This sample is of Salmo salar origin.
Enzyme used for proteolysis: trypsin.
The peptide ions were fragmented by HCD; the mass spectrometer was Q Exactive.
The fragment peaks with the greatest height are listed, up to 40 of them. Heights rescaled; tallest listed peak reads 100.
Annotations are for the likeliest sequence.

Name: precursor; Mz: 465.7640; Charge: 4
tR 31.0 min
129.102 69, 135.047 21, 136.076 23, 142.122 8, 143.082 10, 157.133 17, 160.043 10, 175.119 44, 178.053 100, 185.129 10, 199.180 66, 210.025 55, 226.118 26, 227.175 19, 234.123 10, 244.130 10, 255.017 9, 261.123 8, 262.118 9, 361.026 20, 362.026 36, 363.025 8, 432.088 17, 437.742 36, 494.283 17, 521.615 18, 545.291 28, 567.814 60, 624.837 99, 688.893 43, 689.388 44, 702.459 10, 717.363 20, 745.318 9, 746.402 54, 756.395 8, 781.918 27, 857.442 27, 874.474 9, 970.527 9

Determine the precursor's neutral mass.
The neutral mass is 1859.027 Da, from (m/z − 1.00728) × 4.

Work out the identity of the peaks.
175.119 y1 +R | 874.474 y7 | 437.742 y7^2 | 494.283 y8^2 +I | 567.814 y9^2 +F | 624.837 y10^2 +N | 688.893 y11^2 +K | 746.402 y12^2 +D | 781.918 y13^2 +A | 521.615 y13^3 | 545.291 y14^3 +A | 227.175 b2 +IL | 756.395 y6-NH3 | 857.442 y7-NH3 | 970.527 y8-NH3 | 199.180 a2 | 143.082 AA internal | 157.133 LA-CO internal | 185.129 LA internal | 234.123 NF-CO internal | 244.130 DK internal | 262.118 NF internal

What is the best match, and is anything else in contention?
ILAADKNFITAEELRR
Posterior probability: 99%

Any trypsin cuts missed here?
The count is 2, after K6 and R15.

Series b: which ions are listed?
b2.

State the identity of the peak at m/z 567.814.
The m/z 567.814 peak is y9^2, meaning the last 9 residues (FITAEELRR), charge 2+.